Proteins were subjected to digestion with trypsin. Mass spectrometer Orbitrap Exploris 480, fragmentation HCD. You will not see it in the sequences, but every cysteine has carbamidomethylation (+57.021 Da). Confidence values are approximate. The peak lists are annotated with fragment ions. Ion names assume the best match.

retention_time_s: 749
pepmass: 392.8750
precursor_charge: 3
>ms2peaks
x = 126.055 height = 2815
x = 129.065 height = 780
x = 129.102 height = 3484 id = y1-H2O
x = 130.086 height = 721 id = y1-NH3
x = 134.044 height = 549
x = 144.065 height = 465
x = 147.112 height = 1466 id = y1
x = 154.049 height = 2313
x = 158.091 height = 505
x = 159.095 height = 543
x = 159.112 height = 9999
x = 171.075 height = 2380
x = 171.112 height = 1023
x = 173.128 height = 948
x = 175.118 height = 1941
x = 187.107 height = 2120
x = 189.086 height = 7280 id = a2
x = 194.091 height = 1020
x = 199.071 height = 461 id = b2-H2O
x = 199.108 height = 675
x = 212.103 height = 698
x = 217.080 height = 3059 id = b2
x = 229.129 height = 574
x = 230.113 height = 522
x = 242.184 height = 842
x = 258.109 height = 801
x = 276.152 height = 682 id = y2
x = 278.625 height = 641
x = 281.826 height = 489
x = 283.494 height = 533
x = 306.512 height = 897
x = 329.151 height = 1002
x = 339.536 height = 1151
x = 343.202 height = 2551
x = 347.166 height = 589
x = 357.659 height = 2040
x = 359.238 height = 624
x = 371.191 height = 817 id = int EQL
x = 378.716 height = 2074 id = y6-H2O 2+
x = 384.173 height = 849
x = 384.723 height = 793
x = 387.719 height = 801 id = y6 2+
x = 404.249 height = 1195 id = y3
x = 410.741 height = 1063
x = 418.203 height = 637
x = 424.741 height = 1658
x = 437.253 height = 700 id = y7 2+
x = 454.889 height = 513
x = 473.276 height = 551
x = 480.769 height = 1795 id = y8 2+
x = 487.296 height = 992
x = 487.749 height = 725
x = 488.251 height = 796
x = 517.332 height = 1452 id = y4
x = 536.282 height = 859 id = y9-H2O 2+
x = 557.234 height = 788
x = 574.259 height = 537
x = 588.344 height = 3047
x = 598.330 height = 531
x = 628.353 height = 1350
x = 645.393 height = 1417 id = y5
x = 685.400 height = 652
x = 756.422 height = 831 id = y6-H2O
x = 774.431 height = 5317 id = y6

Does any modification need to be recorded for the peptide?
None to report.

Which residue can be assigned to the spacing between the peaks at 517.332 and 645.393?
Here the gap is 128.061, a match for glutamine (Q) with its residue mass of 128.059.

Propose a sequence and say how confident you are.
SESVEQLKEK - 0.99